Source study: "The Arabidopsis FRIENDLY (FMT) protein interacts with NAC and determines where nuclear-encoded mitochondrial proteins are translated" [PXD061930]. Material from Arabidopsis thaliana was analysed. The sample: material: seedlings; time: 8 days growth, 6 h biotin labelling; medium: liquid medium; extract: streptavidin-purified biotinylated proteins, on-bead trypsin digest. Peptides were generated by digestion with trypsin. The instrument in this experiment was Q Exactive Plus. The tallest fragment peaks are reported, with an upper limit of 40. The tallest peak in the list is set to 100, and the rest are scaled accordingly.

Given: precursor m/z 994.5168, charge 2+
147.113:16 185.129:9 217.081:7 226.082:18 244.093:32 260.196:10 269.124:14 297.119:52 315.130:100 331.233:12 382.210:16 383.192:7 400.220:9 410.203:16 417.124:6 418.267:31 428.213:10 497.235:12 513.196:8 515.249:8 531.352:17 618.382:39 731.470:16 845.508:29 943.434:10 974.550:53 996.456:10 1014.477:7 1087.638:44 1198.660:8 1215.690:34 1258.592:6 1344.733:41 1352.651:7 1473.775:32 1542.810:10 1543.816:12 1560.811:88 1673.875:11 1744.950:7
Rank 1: ENALSEEQLENLSLSAIK (confident, 99%)
Mods: none; Elemental formula: C84H142N22O33; Matched intensity: 92%; Bonds covered: 16 of 17; Stretches of unproven order: E1-N2
Peak identities: 147.11 y1; 185.13 internal-AL; 217.08 internal-SE; 226.08 b2-H2O; 244.09 b2; 260.20 y2; 297.12 b3-H2O; 315.13 b3; 331.23 y3; 400.22 a4; 410.20 b4-H2O; 418.27 y4; 428.21 b4; 497.24 b5-H2O; 515.25 b5; 531.35 y5; 618.38 y6; 731.47 y7; 845.51 y8; 974.55 y9; 996.46 b9-H2O; 1014.48 b9; 1087.64 y10; 1198.66 y11-NH3; 1215.69 y11; 1344.73 y12; 1352.65 b12-H2O; 1473.78 y13; 1542.81 y14-H2O; 1543.82 y14-H2O iso1; 1560.81 y14; 1673.88 y15; 1744.95 y16